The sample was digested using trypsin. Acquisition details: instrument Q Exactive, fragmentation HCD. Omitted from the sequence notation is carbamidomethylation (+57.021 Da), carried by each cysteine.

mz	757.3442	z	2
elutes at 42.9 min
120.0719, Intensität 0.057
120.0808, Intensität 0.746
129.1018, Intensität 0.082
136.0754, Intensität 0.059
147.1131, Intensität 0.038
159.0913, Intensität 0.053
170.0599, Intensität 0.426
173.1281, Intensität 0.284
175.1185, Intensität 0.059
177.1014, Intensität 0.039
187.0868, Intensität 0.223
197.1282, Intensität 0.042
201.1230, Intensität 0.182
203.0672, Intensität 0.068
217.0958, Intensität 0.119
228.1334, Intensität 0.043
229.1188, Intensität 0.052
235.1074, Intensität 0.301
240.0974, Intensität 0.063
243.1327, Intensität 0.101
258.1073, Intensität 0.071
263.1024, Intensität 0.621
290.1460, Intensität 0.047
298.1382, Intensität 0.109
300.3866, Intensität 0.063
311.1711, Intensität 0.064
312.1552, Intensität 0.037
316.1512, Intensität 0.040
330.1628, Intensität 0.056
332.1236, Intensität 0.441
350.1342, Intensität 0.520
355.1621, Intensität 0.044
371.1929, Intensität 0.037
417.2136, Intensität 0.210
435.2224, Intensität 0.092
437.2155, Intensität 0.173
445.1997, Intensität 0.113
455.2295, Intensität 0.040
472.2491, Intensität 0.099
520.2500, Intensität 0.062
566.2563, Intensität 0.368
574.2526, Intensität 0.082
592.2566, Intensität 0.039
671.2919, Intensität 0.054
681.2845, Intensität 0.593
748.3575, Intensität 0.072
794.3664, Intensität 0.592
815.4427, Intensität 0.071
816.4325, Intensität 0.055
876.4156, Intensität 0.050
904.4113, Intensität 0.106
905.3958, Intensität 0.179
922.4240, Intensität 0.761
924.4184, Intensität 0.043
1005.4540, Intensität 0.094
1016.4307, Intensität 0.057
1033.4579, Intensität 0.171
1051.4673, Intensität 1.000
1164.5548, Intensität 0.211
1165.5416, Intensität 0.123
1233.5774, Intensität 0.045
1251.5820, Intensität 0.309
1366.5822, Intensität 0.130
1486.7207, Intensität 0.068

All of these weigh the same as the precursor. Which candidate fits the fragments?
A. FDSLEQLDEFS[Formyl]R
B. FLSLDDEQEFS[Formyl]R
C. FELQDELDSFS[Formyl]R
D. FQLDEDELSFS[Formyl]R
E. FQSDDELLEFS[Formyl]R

A, that is, FDSLEQLDEFS[Formyl]R.

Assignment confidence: 90%
Assigned peaks:
120.08 → Imm-F
173.13 → int. SL-CO
175.12 → y1
201.12 → int. SL
203.07 → int. DS
229.12 → int. LD
235.11 → a2
240.10 → int. EQ-H2O
243.13 → int. LE
258.11 → int. EQ
263.10 → b2
290.15 → y2
298.14 → int. DSL-H2O
312.16 → int. SLE-H2O
316.15 → int. DSL
330.16 → int. SLE
332.12 → b3-H2O
350.13 → b3
371.19 → int. LEQ
437.22 → y3
566.26 → y4
574.25 → b5-H2O
592.26 → b5
681.28 → y5
794.37 → y6
904.41 → y7-H2O
905.40 → y7-NH3
922.42 → y7
1033.46 → y8-H2O
1051.47 → y8
1164.55 → y9
1233.58 → y10-H2O
1251.58 → y10